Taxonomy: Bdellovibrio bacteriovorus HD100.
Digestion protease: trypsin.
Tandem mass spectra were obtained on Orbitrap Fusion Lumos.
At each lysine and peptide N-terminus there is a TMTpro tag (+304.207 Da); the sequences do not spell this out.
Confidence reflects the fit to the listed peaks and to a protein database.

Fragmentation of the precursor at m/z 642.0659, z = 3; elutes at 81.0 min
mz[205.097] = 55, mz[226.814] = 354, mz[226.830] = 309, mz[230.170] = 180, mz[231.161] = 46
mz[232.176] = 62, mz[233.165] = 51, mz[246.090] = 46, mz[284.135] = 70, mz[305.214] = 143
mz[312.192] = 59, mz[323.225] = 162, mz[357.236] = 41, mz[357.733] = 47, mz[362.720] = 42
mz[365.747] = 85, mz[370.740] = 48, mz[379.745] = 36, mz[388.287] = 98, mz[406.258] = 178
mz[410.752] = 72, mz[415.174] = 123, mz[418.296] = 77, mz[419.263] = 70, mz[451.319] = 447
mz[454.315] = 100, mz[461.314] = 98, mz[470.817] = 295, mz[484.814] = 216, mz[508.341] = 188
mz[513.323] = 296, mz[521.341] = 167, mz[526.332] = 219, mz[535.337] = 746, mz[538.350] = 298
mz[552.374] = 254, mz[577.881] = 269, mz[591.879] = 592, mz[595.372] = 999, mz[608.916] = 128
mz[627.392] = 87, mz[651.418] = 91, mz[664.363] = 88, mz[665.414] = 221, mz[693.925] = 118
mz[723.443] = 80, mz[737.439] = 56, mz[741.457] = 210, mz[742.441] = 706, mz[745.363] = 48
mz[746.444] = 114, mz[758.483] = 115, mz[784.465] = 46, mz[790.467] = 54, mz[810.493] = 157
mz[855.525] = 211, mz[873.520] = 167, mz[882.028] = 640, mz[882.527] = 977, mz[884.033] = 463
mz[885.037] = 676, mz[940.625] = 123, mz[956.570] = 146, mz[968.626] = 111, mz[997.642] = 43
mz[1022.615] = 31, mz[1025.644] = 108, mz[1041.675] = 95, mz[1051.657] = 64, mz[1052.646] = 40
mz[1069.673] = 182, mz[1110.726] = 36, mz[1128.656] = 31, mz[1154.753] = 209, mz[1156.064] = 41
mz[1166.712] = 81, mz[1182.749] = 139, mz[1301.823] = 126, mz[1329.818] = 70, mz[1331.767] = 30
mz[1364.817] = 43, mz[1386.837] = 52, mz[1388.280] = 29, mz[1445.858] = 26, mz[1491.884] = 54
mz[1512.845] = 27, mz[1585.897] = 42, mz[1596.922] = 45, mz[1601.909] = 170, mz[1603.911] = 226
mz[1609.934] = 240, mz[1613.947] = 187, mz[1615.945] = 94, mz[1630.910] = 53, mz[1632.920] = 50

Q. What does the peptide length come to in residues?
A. Number of residues: 12.

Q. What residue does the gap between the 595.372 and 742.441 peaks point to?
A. Taking the difference yields 147.069, in agreement with phenylalanine (F), residue mass 147.068.

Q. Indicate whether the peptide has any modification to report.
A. Negative.

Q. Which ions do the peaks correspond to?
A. internal FG 205.097, b_1 2+ 231.161, tag ion 305.214, internal TPL 312.192, y_4-H2O 2+ 362.720, b_4-H2O 2+ 370.740, b_4 2+ 379.745, b_5-H2O 2+ 419.263, y_1 451.319, b_1 461.314, b_6 2+ 484.814, b_7-H2O 2+ 526.332, b_7 2+ 535.337, y_2 538.350, b_8 2+ 591.879, y_3 595.372, b_9 2+ 665.414, b_10 2+ 693.925, y_11-H2O 2+ 723.443, b_11 2+ 737.439, b_4-NH3 741.457, y_4 742.441, b_4 758.483, a_6 940.625, y_6 956.570, b_6 968.626, a_7 1041.675, b_7-H2O 1051.657, b_7-NH3 1052.646, b_7 1069.673, a_8 1154.753, y_8 1166.712, b_8 1182.749, a_9 1301.823, b_9 1329.818, y_10 1364.817, b_10 1386.837, y_11-H2O 1445.858

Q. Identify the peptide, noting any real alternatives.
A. {"RVPTPLTLFGSK": "98%"}